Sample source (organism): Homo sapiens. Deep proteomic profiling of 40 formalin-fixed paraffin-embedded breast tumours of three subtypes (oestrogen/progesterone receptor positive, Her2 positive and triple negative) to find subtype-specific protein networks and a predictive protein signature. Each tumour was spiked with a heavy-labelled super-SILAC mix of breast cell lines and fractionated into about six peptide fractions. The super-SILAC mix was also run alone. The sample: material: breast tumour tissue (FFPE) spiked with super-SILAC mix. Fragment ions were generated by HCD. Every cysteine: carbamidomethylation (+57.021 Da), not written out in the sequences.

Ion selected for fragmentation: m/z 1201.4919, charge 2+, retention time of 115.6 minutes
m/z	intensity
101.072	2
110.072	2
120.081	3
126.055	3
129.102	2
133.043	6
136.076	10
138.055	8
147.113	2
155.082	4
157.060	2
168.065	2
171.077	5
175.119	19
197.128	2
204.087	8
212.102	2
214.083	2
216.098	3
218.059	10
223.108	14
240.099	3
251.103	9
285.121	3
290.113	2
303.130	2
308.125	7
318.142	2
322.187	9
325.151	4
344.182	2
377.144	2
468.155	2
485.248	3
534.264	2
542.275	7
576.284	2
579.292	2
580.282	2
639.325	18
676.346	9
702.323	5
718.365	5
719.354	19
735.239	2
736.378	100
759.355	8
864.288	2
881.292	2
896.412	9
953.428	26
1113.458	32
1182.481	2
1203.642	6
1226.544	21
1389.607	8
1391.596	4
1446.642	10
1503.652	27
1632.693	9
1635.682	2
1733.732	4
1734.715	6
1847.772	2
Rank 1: SYGCSNTEGGYLCGCPPGYFR
Conf.: firm
Not ruled out: n/a
Share of listed intensity explained: 76% | Bonds covered: 18 of 20 | Protein: Fibrillin-1 (FBN1, P35555) | Taxon: Homo sapiens | Neutral mass: 2400.969 Da | Order taken from the database: S1-Y2
Explained peaks:
mz,ion
120.081,immonium F
133.043,immonium C(cam)
136.076,immonium Y
155.082,int(PG)
175.119,y1
216.098,int(NT)
218.059,int(GC)
223.108,a2
251.103,b2
285.121,int(SNT-H2O)
290.113,b3-H2O
303.130,int(SNT)
308.125,b3
318.142,int(PGY)
322.187,y2
468.155,b4
485.248,y3
542.275,y4
639.325,y5
719.354,y6-NH3
736.378,y6
896.412,y7
953.428,y8
1113.458,y9
1226.544,y10
1389.607,y11
1503.652,y13
1632.693,y14
1733.732,y15
1847.772,y16